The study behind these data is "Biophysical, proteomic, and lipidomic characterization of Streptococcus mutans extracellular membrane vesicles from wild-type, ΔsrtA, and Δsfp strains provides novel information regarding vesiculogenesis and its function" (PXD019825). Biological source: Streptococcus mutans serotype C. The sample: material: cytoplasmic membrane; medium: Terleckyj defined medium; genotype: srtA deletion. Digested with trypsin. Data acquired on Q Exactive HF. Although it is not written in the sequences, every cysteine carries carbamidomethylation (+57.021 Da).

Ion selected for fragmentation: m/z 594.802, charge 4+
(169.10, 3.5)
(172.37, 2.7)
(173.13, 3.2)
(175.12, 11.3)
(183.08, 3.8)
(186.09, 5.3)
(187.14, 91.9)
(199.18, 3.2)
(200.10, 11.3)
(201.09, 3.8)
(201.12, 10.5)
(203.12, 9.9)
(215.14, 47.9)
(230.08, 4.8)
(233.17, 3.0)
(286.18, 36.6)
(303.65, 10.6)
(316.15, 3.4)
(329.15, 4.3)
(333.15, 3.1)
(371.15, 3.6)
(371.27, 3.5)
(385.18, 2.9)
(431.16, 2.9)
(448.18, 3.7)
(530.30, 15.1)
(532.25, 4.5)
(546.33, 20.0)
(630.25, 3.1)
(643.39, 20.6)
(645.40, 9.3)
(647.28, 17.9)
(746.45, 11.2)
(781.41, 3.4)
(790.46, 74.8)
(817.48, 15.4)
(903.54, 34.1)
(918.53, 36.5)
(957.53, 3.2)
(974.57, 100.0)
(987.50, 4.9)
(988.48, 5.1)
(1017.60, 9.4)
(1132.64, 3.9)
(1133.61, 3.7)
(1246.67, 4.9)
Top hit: AQANFDPASDINDVTATVSGVRK [99%]
Modified residues: none | Calculated mass: 2375.1717 Da | Protein: Uncharacterized protein (SMU_503c, Q8DVI5) | Residues: 119-141 | Protein's organism: Streptococcus mutans
Annotation:
* 918.53 = y9
* 546.33 = y5
* 647.28 = b6
* 817.48 = y8
* 200.10 = b2
* 746.45 = y7
* 1017.60 = y10
* 645.40 = y6
* 1246.67 = y12
* 987.50 = y19-H2O++
* 532.25 = b5
* 329.15 = internal-NDV
* 1132.64 = y11
* 183.08 = b2-NH3
* 448.18 = internal-ANFD
* 371.15 = internal-DPAS
* 781.41 = y15++
* 316.15 = internal-SDI
* 630.25 = b6-NH3
* 333.15 = internal-ANF
* 385.18 = b4
Probably co-isolated: TIAIFINQLR, charge 2, m/z 594.86; its peaks: y1 175.12, b2 215.14, b3 286.18, y4 530.30, y5 643.39, y6 790.46, y7 903.54, y8 974.57